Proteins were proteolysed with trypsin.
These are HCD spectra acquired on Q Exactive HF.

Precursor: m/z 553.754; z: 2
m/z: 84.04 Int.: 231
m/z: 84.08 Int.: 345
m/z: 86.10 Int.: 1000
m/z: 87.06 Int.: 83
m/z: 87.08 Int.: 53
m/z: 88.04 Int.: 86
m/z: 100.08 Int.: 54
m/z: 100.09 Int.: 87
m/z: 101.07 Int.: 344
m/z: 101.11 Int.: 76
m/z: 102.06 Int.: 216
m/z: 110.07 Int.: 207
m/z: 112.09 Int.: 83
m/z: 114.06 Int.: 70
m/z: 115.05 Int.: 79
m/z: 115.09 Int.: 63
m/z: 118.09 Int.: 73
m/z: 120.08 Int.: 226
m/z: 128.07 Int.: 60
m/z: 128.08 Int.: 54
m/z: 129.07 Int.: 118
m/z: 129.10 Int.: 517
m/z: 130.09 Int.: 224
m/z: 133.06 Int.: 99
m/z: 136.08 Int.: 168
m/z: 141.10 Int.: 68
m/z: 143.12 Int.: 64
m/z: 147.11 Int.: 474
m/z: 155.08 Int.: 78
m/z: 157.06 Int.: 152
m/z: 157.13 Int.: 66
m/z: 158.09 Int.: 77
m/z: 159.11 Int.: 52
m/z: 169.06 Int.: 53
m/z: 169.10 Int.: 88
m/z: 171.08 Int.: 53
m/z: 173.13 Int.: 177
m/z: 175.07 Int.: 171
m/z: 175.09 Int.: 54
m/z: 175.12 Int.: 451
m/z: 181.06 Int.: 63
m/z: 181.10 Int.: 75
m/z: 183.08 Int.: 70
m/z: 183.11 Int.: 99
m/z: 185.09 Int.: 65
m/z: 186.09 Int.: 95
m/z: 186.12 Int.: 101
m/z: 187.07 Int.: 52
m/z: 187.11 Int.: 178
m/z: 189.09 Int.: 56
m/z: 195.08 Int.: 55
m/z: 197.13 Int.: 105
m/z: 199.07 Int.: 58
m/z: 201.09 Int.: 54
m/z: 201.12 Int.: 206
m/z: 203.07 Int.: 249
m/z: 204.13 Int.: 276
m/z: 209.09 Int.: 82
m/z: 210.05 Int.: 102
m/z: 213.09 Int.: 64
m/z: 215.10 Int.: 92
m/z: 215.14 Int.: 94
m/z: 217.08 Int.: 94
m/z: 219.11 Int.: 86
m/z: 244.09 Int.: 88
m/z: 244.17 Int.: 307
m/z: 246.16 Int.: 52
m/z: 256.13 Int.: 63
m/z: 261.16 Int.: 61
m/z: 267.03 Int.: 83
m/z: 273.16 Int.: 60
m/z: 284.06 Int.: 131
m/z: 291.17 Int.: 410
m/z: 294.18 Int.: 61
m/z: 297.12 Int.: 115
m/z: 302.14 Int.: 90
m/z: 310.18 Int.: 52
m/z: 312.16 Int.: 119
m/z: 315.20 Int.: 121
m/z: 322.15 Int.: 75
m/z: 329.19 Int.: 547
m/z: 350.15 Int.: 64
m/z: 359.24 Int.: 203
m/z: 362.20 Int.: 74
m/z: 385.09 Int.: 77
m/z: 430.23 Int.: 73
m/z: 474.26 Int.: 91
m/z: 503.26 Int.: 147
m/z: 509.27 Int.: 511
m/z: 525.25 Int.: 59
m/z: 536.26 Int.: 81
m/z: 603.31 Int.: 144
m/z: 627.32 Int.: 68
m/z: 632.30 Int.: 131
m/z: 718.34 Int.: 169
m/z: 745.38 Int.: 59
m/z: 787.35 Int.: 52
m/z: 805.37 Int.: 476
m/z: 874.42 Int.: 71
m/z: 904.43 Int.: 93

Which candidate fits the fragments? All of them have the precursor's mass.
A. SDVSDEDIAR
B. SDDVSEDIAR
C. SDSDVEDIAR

Option A. How many b and y ions does each candidate match? 10 for A, 7 for B and 7 for C.

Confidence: secure
Peaks accounted for: 175.12 is y(1), 246.16 is y(2), 359.24 is y(3), 474.26 is y(4), 603.31 is y(5), 718.34 is y(6), 805.37 is y(7), 904.43 is y(8), 203.07 is b(2), 302.14 is b(3), 158.09 is y(1)-17, 787.35 is y(7)-18, 175.07 is a(2), 84.04 is E-18 immonium, 86.10 is L/I immonium, 88.04 is D immonium, 102.06 is E immonium, 112.09 is R-17 immonium